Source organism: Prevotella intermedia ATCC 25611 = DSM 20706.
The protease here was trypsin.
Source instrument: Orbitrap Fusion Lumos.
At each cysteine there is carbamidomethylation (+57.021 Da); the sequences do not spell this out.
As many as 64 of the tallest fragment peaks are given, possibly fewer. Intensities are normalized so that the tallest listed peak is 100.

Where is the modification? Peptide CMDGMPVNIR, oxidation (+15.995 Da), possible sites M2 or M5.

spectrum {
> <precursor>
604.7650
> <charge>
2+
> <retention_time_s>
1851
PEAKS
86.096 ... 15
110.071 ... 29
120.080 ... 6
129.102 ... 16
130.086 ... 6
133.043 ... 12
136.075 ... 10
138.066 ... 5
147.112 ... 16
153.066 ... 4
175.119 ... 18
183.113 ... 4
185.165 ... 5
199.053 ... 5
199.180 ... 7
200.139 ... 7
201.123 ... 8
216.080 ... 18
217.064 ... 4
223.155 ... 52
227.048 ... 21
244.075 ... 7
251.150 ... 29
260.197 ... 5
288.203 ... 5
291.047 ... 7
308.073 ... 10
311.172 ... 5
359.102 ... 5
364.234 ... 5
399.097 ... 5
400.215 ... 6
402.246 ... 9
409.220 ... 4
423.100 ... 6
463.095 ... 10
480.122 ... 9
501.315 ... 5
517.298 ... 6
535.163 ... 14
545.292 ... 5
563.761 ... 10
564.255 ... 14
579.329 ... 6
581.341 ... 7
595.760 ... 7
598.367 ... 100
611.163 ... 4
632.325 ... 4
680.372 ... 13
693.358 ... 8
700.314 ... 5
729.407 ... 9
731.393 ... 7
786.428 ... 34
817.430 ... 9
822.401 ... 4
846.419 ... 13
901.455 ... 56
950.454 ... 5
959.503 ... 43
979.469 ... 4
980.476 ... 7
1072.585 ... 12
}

Position of the modification: M2. Written out: CM[+15.9949]DGMPVNIR. M2 fits b2 at 308.073, y7 at 786.428 and y8 at 901.455; the alternative, M5, fails to.

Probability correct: 99%
Annotated peaks:
y5: 598.367
y8: 901.455
y7: 786.428
y1: 175.119
immonium L/I: 86.096
a1: 133.043
b2: 308.073
y6: 729.407
y3: 402.246
b4: 480.122
p-H2O^2: 595.760
b2-CH4SO: 244.075
y5-NH3: 581.341
b3: 423.100
y4: 501.315
y2: 288.203
int PVN: 311.172
b3-CH4SO: 359.102
b5: 611.163
Further peaks fit a co-eluting peptide: HIIDVDEQLK (2+), giving y1 147.112, b2 251.150, y2 260.197, b3 364.234, y4 517.298, y5 632.325, b6 693.358, y6 731.393, b7 822.401, y7 846.419, b8 950.454, y8 959.503, y9 1072.585